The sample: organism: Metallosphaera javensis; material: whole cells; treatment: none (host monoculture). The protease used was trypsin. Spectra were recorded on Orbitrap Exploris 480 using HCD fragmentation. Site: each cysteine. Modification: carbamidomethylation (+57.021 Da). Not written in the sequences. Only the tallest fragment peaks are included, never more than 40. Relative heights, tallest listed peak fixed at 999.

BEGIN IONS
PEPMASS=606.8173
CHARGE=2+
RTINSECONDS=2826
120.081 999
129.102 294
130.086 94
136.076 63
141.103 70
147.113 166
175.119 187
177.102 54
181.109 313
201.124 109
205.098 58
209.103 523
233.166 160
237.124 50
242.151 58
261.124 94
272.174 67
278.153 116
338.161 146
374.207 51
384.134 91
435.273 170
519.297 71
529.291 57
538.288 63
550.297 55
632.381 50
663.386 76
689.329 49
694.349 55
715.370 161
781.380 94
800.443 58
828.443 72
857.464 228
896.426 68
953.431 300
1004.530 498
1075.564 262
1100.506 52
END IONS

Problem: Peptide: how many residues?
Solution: Length: 10 residues.

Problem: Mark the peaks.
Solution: y(1) +R 175.119 | y(3) +FI 435.273 | y(4) +D 550.297 | y(5) +L 663.386 | y(6) +H 800.443 | y(7) +G 857.464 | y(8) +F 1004.530 | y(9) +A 1075.564 | y(9)(2+) 538.288 | b(2) +HA 209.103 | b(3)-H2O 338.161 | a(2) 181.109 | int FG-CO 177.102 | int FG 205.098 | imm. F 120.081

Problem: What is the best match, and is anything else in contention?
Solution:
1. HAFGHLDFIR (0.99)

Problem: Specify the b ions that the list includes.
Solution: b2.

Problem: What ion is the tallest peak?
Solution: The signal at m/z 120.081 corresponds to imm. F, namely the immonium ion of phenylalanine.